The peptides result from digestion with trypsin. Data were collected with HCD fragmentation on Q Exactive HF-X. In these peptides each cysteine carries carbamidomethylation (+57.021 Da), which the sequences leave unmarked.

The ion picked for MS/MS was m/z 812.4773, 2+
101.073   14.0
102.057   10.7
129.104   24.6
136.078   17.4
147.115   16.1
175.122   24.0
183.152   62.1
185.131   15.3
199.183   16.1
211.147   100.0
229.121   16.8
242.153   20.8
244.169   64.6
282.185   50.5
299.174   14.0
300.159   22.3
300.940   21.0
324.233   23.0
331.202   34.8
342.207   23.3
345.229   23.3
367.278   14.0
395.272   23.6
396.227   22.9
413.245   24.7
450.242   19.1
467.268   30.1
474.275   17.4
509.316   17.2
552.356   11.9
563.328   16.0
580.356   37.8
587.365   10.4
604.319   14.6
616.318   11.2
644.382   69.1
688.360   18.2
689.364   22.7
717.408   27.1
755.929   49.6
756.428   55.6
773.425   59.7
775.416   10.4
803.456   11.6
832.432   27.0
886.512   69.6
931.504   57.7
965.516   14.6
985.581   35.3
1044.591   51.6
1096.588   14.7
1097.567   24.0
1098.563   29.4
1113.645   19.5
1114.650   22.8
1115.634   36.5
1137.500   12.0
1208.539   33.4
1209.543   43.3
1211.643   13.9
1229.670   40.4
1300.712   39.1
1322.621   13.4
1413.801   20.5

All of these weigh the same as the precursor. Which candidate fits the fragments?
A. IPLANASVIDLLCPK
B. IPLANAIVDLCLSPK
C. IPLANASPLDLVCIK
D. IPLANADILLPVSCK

B fits best. A count of matched b and y ions gives 13 for A, 18 for B, 12 for C and 12 for D.

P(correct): 90%
Peak assignments:
* 147.115 = y1
* 244.169 = y2
* 331.202 = y3
* 604.319 = y5
* 717.408 = y6
* 832.432 = y7
* 931.504 = y8
* 1044.591 = y9
* 1115.634 = y10
* 1229.670 = y11
* 1300.712 = y12
* 1413.801 = y13
* 755.929 = y14²⁺
* 211.147 = b2
* 324.233 = b3
* 395.272 = b4
* 509.316 = b5
* 580.356 = b6
* 129.104 = y1-H2O
* 563.328 = b6-NH3
* 183.152 = a2
* 367.278 = a4
* 552.356 = a6
* 185.131 = internal-LA
* 229.121 = internal-DL
* 282.185 = internal-PLA
* 299.174 = internal-LAN
* 396.227 = internal-PLAN
* 467.268 = internal-PLANA
* 756.428 = y14²⁺ M+1
Further peaks fit a co-eluting peptide: KINMEYNDEAIQVLEGLEAVR, charge 3, m/z 812.09; its peaks: y1 175.122, y3 345.229, y4 474.275, b5 616.318, y6 644.382, y7 773.425, y8 886.512, y9 985.581, y10 1113.645, b9 1137.500, b10 1208.539